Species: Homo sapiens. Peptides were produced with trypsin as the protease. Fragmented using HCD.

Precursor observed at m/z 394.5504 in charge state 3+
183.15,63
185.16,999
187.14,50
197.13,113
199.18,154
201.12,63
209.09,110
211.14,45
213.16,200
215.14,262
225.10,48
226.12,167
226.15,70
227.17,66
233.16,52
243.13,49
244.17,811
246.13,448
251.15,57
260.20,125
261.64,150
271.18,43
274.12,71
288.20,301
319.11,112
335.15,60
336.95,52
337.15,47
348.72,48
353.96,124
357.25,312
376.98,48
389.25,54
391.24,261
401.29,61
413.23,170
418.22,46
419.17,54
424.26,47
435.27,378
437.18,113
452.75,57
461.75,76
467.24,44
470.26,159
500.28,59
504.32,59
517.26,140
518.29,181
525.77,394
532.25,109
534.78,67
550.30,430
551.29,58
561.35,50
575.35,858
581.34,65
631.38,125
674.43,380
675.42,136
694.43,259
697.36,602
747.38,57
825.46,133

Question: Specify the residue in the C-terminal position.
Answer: That is arginine (R).

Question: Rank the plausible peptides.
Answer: LQ(+0.98)NKFDFLR (99%)

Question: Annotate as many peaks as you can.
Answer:
y2: 288.20
y3: 435.27
y4: 550.30
y5: 697.36
y6: 825.46
y6(2+): 413.23
y7(2+): 470.26
y8(2+): 534.78
b2: 243.13
y2-NH3: 271.18
y7-NH3(2+): 461.75
y8-H2O(2+): 525.77
a2: 215.14

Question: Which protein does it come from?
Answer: DCN1-like protein 5 (DCUN1D5, Q9BTE7), residues 121 to 129.

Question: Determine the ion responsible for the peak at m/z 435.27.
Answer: The peak at m/z 435.27 belongs to y3, i.e. the last 3 residues (FLR), charge 1+.

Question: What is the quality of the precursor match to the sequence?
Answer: That is an error of +4.5 ppm, since the calculated m/z is 394.5486.